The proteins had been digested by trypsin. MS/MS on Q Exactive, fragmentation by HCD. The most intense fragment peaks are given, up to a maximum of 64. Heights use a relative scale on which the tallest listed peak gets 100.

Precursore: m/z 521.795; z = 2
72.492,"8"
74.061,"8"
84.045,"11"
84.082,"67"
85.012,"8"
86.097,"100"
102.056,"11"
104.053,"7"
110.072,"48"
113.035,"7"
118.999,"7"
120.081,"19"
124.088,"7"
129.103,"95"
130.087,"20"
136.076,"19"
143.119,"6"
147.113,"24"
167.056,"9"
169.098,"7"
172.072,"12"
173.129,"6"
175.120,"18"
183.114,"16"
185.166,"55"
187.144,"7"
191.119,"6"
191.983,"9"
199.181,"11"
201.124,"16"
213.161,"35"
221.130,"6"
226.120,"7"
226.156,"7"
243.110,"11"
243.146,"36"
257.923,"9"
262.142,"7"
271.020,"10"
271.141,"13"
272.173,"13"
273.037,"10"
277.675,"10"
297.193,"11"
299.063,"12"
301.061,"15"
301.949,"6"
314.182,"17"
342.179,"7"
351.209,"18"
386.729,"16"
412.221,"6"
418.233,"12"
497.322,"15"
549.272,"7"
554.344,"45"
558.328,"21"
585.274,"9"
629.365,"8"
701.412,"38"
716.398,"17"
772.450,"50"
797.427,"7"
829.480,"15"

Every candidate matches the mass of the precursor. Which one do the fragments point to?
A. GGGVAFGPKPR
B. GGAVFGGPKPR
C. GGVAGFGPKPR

A (GGGVAFGPKPR). b and y ions matched in the spectrum: 12 for A, 5 for B and 9 for C.

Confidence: confident
What each peak is:
Imm-K-NH3	84.082
Imm-F	120.081
b3	172.072
y1	175.120
a4	243.146
b4	271.141
y2	272.173
y5²⁺	277.675
a5	314.182
b5	342.179
y6²⁺	351.209
y7²⁺	386.729
y4	497.322
y5	554.344
y6	701.412
y7	772.450